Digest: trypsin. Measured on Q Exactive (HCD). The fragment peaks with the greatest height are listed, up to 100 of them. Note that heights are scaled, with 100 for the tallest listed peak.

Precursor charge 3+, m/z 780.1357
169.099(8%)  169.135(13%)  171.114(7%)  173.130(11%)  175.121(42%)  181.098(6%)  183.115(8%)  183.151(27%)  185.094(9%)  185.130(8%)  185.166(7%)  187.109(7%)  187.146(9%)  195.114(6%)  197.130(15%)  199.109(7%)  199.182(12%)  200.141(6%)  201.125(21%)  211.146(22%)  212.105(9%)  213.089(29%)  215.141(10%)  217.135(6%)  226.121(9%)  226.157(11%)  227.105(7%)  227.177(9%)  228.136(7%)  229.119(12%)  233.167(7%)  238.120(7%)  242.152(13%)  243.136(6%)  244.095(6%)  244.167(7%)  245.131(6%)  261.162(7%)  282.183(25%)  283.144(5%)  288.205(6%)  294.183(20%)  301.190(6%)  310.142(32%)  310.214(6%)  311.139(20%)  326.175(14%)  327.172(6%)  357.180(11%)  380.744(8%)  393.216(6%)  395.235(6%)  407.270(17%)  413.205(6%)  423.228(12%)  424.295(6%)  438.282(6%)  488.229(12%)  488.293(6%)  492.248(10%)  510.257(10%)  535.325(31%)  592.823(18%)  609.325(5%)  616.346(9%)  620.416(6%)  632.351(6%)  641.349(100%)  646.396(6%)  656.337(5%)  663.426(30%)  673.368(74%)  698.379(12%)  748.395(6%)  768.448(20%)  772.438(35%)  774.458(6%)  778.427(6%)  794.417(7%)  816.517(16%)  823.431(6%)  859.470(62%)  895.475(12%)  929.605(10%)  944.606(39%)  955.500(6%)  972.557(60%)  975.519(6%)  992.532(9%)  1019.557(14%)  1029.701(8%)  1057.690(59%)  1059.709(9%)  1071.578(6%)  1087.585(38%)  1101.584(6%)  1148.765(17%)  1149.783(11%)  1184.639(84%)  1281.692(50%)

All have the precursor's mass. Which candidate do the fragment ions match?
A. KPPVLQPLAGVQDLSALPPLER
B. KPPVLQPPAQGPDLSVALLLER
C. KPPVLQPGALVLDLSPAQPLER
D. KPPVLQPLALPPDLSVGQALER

D, sequence KPPVLQPLALPPDLSVGQALER. Tally of matched b and y ions: 6 for A, 5 for B, 4 for C and 16 for D.

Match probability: 99%
Peak identities: 641.349 is y12(2+), 1184.639 is y11, 673.368 is y6, 859.470 is y8, 972.557 is y9, 1057.690 is b10, 1281.692 is y12, 175.121 is y1, 944.606 is b9, 1087.585 is y10, 772.438 is y7, 310.142 is internal PPD, 535.325 is internal PPVLQ, 663.426 is b6, 213.089 is internal PD, 183.151 is internal PL-28, 282.183 is internal PLA, 211.146 is internal PL, 201.125 is internal LS, 294.183 is internal PPV, 592.823 is y11(2+), 407.270 is internal PPVL, 197.130 is internal PV, 326.175 is internal PDL, 242.152 is internal LQ, 169.135 is internal PV-28, 229.119 is internal DL, 423.228 is internal LPPD, 173.130 is internal LS-28, 226.157 is b2, 215.141 is internal LE-28, 510.257 is internal PPDLS, 226.121 is internal QP, 185.094 is internal PD-28, 616.346 is y5, 183.115 is internal LS-18, 169.099 is internal SV-18, 380.744 is b7(2+), 185.130 is internal LA, 187.109 is internal SV, 413.205 is internal PDLS, 243.136 is internal LE, 310.214 is internal PVL, 774.458 is prec-17(3+), 195.114 is internal PP, 646.396 is b6-17, 488.293 is y4, 656.337 is y6-17